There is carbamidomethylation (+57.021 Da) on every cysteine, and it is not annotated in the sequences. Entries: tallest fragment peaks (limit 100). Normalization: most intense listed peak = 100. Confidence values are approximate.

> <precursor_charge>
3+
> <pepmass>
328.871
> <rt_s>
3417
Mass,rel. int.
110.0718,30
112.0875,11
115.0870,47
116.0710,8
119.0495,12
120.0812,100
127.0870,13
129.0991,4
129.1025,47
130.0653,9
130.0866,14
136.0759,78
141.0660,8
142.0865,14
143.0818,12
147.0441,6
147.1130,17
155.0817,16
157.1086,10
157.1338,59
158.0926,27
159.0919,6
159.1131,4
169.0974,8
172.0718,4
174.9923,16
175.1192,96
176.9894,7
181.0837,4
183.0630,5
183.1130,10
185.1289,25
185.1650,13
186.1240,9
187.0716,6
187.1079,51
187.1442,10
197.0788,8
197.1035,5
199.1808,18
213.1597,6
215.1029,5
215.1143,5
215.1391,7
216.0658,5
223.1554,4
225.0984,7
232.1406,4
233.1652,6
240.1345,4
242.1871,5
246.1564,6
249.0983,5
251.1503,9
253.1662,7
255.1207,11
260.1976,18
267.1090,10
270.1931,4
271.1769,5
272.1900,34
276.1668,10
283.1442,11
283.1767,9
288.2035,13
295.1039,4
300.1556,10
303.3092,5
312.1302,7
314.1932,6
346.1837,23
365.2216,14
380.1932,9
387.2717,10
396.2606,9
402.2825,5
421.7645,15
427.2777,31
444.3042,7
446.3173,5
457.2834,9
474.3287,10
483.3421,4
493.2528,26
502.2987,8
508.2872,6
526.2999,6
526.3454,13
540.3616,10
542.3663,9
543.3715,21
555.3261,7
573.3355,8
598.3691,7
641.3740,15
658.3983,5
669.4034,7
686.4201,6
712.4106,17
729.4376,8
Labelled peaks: 112.0875 immonium R-NH3, 115.0870 a2, 143.0818 b2, 157.1086 y1-H2O, 158.0926 y1-NH3, 175.1192 y1, 272.1900 y4^2, 300.1556 internal-LAD, 314.1932 y2-NH3, 365.2216 y6^2, 421.7645 y7^2, 427.2777 y3-NH3, 444.3042 y3, 457.2834 y8^2, 526.3454 y4-NH3, 543.3715 y4, 641.3740 y5-NH3, 658.3983 y5, 712.4106 y6-NH3, 729.4376 y6
Candidate: AALADVLRR
ID confidence: 99%
Chemical formula: C42H77N15O12
Calculated monoisotopic mass: 983.5876 Da
Explained intensity: 29%
Bond coverage: 7 of 8
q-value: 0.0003
Protein: Echinoderm microtubule-associated protein-like 4 (Eml4, Q3UMY5)
Location: 43-51
Order taken from the database: L7-R8

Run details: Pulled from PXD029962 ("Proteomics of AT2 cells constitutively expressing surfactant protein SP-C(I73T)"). The sample is from Mus musculus. Conditions of this sample: strain: C57BL/6J; material: isolated lung alveolar type 2 cells; genotype: Sftpc I73T knock-in (I73T/CreERT). Proteins were proteolysed with trypsin. The mass spectrometer used was Q Exactive HF, with HCD as the fragmentation method.